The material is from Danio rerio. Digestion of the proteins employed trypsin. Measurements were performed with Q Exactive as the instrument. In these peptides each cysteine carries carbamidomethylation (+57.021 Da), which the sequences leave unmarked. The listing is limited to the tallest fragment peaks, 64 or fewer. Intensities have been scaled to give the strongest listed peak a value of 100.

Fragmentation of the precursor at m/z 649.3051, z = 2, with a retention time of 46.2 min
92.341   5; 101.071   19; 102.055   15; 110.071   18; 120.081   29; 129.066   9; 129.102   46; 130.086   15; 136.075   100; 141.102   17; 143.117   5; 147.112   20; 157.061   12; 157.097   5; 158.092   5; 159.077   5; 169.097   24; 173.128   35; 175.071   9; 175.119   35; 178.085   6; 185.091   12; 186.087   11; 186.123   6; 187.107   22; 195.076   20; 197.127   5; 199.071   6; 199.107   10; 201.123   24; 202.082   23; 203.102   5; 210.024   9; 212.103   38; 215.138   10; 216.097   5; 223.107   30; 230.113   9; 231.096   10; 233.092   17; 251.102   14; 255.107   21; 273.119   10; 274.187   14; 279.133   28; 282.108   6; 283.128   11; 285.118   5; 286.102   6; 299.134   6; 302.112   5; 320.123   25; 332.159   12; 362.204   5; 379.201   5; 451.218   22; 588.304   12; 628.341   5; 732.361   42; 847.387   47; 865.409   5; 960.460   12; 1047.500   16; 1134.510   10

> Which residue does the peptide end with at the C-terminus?
Arginine, written R.

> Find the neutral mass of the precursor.
1296.596 Da, calculated as (m/z − 1.00728) × 2.

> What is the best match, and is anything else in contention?
1. YSSLDGSGQEVR: confident

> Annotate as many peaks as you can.
immonium Q: 101.071
immonium E: 102.055
immonium Y: 136.075
y1-NH3+: 158.092
y1+: 175.119
internal GSG: 202.082
a2+: 223.107
b2-H2O+: 233.092
b2+: 251.102
internal SGQ-H2O: 255.107
internal SGQ: 273.119
y2+: 274.187
b3-H2O+: 320.123
b4+: 451.218
y5+: 588.304
y7+: 732.361
y8+: 847.387
y10+: 1047.500

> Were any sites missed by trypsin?
None present.

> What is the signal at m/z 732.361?
The m/z 732.361 peak is y7+, meaning the last 7 residues (GSGQEVR), charge 1+.

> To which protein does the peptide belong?
Tenascin N (tnn, F1QSR3), residues 556 to 567.